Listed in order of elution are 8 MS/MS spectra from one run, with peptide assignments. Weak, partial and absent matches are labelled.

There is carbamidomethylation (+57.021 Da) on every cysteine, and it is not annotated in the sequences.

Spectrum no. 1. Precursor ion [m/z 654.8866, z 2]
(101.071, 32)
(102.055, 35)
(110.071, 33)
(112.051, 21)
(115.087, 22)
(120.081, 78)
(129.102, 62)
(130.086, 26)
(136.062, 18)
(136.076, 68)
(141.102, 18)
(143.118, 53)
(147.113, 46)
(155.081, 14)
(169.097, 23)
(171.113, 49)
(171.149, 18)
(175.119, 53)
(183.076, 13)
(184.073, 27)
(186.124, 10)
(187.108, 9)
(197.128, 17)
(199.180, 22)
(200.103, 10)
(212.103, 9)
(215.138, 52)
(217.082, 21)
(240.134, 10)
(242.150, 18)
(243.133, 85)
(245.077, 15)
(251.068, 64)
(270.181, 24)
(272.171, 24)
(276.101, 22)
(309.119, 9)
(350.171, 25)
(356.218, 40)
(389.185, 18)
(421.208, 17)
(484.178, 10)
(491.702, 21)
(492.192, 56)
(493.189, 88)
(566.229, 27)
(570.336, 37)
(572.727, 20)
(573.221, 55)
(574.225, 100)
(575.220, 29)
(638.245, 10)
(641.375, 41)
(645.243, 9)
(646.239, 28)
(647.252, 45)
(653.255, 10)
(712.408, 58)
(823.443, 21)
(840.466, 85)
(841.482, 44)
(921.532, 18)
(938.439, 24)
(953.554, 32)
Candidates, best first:
#1 ELLIQAAGPAAVR, probability 98%
Explained intensity: 29%
Bond coverage: 7 of 12
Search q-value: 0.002
Annotation:
(101.071, 32) <Imm-Q>
(102.055, 35) <a1>
(110.071, 33) <?>
(112.051, 21) <?>
(115.087, 22) <?>
(120.081, 78) <?>
(129.102, 62) <?>
(130.086, 26) <?>
(136.062, 18) <?>
(136.076, 68) <?>
(141.102, 18) <?>
(143.118, 53) <?>
(147.113, 46) <?>
(155.081, 14) <?>
(169.097, 23) <?>
(171.113, 49) <?>
(171.149, 18) <?>
(175.119, 53) <y1>
(183.076, 13) <?>
(184.073, 27) <?>
(186.124, 10) <?>
(187.108, 9) <?>
(197.128, 17) <?>
(199.180, 22) <?>
(200.103, 10) <int. AAG>
(212.103, 9) <?>
(215.138, 52) <a2>
(217.082, 21) <?>
(240.134, 10) <int. PAA>
(242.150, 18) <int. AAV>
(243.133, 85) <b2>
(245.077, 15) <?>
(251.068, 64) <?>
(270.181, 24) <?>
(272.171, 24) <?>
(276.101, 22) <?>
(309.119, 9) <?>
(350.171, 25) <?>
(356.218, 40) <b3>
(389.185, 18) <?>
(421.208, 17) <?>
(484.178, 10) <?>
(491.702, 21) <?>
(492.192, 56) <?>
(493.189, 88) <?>
(566.229, 27) <?>
(570.336, 37) <y6>
(572.727, 20) <?>
(573.221, 55) <?>
(574.225, 100) <?>
(575.220, 29) <?>
(638.245, 10) <?>
(641.375, 41) <y7>
(645.243, 9) <?>
(646.239, 28) <?>
(647.252, 45) <?>
(653.255, 10) <?>
(712.408, 58) <y8>
(823.443, 21) <y9-NH3>
(840.466, 85) <y9>
(841.482, 44) <?>
(921.532, 18) <?>
(938.439, 24) <?>
(953.554, 32) <y10>

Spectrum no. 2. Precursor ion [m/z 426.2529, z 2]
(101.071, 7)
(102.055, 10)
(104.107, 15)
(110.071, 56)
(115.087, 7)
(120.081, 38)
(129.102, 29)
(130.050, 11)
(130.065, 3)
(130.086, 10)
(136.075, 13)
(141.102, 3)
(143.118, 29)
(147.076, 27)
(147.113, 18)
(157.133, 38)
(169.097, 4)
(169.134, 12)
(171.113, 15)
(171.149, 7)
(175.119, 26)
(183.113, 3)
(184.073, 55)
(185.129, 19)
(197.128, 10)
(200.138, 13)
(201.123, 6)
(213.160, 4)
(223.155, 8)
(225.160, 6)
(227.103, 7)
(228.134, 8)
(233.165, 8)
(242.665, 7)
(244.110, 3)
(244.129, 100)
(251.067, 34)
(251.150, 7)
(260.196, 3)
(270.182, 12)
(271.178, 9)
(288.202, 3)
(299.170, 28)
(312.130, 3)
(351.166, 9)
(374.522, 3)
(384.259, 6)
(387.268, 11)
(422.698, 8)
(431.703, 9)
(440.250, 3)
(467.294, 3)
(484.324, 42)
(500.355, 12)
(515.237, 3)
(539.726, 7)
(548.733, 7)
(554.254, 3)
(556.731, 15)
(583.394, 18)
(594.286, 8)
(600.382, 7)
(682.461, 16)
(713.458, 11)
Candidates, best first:
#1 ALNIPVPQ, probability 60%
#2 something else, probability 40%
Annotation:
(101.071, 7) <Imm-Q>
(102.055, 10) <?>
(104.107, 15) <?>
(110.071, 56) <?>
(115.087, 7) <?>
(120.081, 38) <?>
(129.102, 29) <?>
(130.050, 11) <y1-NH3>
(130.065, 3) <?>
(130.086, 10) <?>
(136.075, 13) <?>
(141.102, 3) <?>
(143.118, 29) <?>
(147.076, 27) <y1>
(147.113, 18) <?>
(157.133, 38) <a2>
(169.097, 4) <?>
(169.134, 12) <?>
(171.113, 15) <?>
(171.149, 7) <?>
(175.119, 26) <?>
(183.113, 3) <?>
(184.073, 55) <?>
(185.129, 19) <b2>
(197.128, 10) <?>
(200.138, 13) <?>
(201.123, 6) <?>
(213.160, 4) <?>
(223.155, 8) <?>
(225.160, 6) <?>
(227.103, 7) <y2-NH3>
(228.134, 8) <?>
(233.165, 8) <?>
(242.665, 7) <?>
(244.110, 3) <?>
(244.129, 100) <y2>
(251.067, 34) <?>
(251.150, 7) <?>
(260.196, 3) <?>
(270.182, 12) <?>
(271.178, 9) <a3>
(288.202, 3) <?>
(299.170, 28) <b3>
(312.130, 3) <?>
(351.166, 9) <?>
(374.522, 3) <?>
(384.259, 6) <?>
(387.268, 11) <?>
(422.698, 8) <?>
(431.703, 9) <?>
(440.250, 3) <y4>
(467.294, 3) <?>
(484.324, 42) <?>
(500.355, 12) <?>
(515.237, 3) <?>
(539.726, 7) <?>
(548.733, 7) <?>
(554.254, 3) <?>
(556.731, 15) <?>
(583.394, 18) <?>
(594.286, 8) <?>
(600.382, 7) <?>
(682.461, 16) <?>
(713.458, 11) <?>

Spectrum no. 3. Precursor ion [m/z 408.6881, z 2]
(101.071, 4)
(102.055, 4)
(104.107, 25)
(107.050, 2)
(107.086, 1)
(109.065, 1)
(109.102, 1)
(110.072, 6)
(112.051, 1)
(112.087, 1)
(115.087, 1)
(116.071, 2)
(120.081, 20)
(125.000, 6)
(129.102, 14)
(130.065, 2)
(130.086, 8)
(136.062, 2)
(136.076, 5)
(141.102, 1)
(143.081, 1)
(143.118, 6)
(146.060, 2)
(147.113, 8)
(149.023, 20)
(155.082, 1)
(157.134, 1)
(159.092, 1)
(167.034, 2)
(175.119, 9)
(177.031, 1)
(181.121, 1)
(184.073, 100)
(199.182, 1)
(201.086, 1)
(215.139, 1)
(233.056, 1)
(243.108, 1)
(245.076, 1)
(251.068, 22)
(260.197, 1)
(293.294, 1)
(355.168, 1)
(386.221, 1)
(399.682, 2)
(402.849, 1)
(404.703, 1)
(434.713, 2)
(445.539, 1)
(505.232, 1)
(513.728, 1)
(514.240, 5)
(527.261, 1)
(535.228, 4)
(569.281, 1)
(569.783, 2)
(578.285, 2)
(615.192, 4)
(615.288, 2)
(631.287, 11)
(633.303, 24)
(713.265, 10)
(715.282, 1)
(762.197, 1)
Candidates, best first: unidentified

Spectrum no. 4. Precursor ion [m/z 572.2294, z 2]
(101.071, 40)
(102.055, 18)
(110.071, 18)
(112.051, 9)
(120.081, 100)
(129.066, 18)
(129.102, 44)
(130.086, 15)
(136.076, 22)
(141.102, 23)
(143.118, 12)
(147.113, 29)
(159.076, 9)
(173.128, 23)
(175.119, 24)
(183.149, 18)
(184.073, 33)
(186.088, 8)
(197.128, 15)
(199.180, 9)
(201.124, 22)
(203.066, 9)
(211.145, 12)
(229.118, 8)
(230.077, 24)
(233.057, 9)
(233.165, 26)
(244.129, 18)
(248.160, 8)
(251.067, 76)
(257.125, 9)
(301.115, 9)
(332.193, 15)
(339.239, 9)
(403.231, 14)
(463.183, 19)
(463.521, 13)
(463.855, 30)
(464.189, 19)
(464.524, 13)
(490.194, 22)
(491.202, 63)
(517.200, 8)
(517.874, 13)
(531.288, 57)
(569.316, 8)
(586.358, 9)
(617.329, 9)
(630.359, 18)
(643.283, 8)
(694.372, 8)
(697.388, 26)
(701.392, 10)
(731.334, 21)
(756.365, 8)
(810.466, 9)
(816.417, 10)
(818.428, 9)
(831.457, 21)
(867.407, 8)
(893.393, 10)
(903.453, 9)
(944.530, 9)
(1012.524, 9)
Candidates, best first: none found

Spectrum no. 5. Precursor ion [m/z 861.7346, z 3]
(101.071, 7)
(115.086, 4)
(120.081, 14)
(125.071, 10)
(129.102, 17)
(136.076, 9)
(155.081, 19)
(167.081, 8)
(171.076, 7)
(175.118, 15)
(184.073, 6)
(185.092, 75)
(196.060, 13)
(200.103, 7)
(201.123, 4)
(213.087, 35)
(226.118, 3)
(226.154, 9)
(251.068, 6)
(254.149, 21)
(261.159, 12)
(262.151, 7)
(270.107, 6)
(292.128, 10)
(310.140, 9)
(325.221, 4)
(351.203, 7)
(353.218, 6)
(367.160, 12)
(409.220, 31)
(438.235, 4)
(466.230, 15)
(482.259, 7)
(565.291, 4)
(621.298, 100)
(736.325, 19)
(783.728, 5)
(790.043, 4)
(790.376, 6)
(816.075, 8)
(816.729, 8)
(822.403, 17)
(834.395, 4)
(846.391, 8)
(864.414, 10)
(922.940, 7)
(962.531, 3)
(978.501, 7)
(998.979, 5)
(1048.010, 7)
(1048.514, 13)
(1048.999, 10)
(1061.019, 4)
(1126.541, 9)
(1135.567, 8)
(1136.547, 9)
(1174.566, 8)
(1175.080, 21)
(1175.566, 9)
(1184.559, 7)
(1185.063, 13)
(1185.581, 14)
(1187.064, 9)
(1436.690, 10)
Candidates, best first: unassigned

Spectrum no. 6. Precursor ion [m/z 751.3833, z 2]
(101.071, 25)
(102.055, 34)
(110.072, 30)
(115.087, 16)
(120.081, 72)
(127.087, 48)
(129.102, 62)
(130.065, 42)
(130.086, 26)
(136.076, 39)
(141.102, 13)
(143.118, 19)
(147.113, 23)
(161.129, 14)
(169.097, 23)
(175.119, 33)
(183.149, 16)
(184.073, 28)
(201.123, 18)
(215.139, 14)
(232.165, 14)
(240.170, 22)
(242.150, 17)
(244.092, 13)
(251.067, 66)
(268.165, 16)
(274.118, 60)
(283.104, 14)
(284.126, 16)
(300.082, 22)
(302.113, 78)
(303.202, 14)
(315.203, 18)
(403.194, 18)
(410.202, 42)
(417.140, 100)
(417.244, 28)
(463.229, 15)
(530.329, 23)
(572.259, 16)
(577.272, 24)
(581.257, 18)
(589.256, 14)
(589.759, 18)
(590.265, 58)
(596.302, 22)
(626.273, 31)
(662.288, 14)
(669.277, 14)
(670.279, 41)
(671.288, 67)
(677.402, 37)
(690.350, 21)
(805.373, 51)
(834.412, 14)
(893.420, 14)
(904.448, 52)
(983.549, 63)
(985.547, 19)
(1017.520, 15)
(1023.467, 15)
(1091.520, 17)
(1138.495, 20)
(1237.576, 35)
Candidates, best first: unidentified

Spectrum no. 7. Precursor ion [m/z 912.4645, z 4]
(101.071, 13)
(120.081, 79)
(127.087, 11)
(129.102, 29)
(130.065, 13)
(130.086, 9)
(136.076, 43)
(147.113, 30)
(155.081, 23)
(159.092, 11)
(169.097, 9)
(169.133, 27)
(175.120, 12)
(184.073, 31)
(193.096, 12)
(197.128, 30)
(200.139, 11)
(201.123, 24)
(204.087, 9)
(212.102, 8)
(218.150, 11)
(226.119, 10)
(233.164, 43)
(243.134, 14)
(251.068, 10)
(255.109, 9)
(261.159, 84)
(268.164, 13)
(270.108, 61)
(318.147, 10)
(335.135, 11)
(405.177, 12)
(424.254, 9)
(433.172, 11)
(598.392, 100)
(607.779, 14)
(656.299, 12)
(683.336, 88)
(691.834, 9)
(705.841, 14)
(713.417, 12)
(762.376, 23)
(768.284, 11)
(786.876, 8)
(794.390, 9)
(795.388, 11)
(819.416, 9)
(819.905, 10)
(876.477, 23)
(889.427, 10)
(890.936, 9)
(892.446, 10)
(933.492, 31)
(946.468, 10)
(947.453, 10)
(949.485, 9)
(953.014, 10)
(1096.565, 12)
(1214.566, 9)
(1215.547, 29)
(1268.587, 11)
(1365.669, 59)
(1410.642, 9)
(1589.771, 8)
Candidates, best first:
#1 LFLPGGLM[+15.9949]DRDEINPVLNGTLPGDYGYDPLGLAK, probability 90%
Explained intensity: 70%
Bond coverage: 11 of 33
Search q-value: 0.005
Annotation:
(101.071, 13) <?>
(120.081, 79) <Imm-F>
(127.087, 11) <int. PG-CO>
(129.102, 29) <y1-H2O>
(130.065, 13) <?>
(130.086, 9) <y1-NH3>
(136.076, 43) <Imm-Y>
(147.113, 30) <y1>
(155.081, 23) <int. PG>
(159.092, 11) <?>
(169.097, 9) <?>
(169.133, 27) <int. PV-CO>
(175.120, 12) <?>
(184.073, 31) <?>
(193.096, 12) <?>
(197.128, 30) <int. PV>
(200.139, 11) <y2-H2O>
(201.123, 24) <y2-NH3>
(204.087, 9) <?>
(212.102, 8) <int. NP>
(218.150, 11) <y2>
(226.119, 10) <?>
(233.164, 43) <a2>
(243.134, 14) <int. EI>
(251.068, 10) <?>
(255.109, 9) <?>
(261.159, 84) <b2>
(268.164, 13) <int. LPG>
(270.108, 61) <int. PGD>
(318.147, 10) <int. GLM[+15.9949]>
(335.135, 11) <?>
(405.177, 12) <?>
(424.254, 9) <int. INPV>
(433.172, 11) <int. GLM[+15.9949]D>
(598.392, 100) <y6>
(607.779, 14) <?>
(656.299, 12) <?>
(683.336, 88) <y13²⁺>
(691.834, 9) <?>
(705.841, 14) <?>
(713.417, 12) <y7>
(762.376, 23) <?>
(768.284, 11) <?>
(786.876, 8) <?>
(794.390, 9) <b14²⁺>
(795.388, 11) <?>
(819.416, 9) <?>
(819.905, 10) <?>
(876.477, 23) <y8>
(889.427, 10) <?>
(890.936, 9) <?>
(892.446, 10) <b16²⁺>
(933.492, 31) <y9>
(946.468, 10) <?>
(947.453, 10) <?>
(949.485, 9) <?>
(953.014, 10) <?>
(1096.565, 12) <y10>
(1214.566, 9) <b11-NH3>
(1215.547, 29) <?>
(1268.587, 11) <?>
(1365.669, 59) <y13>
(1410.642, 9) <?>
(1589.771, 8) <?>

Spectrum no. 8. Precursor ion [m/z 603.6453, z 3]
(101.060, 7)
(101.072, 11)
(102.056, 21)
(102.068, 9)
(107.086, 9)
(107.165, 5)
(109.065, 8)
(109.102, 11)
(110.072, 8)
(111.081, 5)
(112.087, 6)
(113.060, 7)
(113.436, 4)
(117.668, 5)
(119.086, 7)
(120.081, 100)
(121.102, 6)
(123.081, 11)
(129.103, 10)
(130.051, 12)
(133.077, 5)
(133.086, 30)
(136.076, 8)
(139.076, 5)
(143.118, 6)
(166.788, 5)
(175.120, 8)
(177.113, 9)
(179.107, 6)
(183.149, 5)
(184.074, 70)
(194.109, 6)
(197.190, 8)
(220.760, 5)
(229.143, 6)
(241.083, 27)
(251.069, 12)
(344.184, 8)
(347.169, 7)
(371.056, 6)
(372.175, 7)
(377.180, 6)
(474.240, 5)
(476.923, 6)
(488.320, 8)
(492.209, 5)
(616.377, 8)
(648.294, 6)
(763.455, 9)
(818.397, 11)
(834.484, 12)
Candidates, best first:
#1 [+42.0106]-SELEQAFQAFQSLLR, probability 80%
#2 something else, probability 20%
Annotation:
(101.060, 7) <?>
(101.072, 11) <Imm-Q>
(102.056, 21) <a1>
(102.068, 9) <?>
(107.086, 9) <?>
(107.165, 5) <?>
(109.065, 8) <?>
(109.102, 11) <?>
(110.072, 8) <?>
(111.081, 5) <?>
(112.087, 6) <Imm-R-NH3>
(113.060, 7) <?>
(113.436, 4) <?>
(117.668, 5) <?>
(119.086, 7) <?>
(120.081, 100) <Imm-F>
(121.102, 6) <?>
(123.081, 11) <?>
(129.103, 10) <?>
(130.051, 12) <b1>
(133.077, 5) <?>
(133.086, 30) <?>
(136.076, 8) <?>
(139.076, 5) <?>
(143.118, 6) <?>
(166.788, 5) <?>
(175.120, 8) <y1>
(177.113, 9) <?>
(179.107, 6) <?>
(183.149, 5) <?>
(184.074, 70) <?>
(194.109, 6) <?>
(197.190, 8) <?>
(220.760, 5) <?>
(229.143, 6) <?>
(241.083, 27) <b2-H2O>
(251.069, 12) <?>
(344.184, 8) <a3>
(347.169, 7) <?>
(371.056, 6) <?>
(372.175, 7) <b3>
(377.180, 6) <?>
(474.240, 5) <?>
(476.923, 6) <?>
(488.320, 8) <y4>
(492.209, 5) <?>
(616.377, 8) <y5>
(648.294, 6) <?>
(763.455, 9) <y6>
(818.397, 11) <?>
(834.484, 12) <y7>

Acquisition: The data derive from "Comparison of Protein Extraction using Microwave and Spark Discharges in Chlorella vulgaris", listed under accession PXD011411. Organism: Chlorella vulgaris. The study compares protein extraction from the green alga Chlorella vulgaris by classical microwave treatment and by a self-developed spark discharge (plasma), and looks at protein modifications to judge which method is gentler. Proteins were recovered from the supernatant and the pellet, processed either directly after treatment or after 2 h incubation on ice. Sample conditions: material: whole cells; treatment: spark discharge; extract: pellet; time: directly processed. Protease: trypsin. Spectra from Q Exactive, fragmentation method HCD.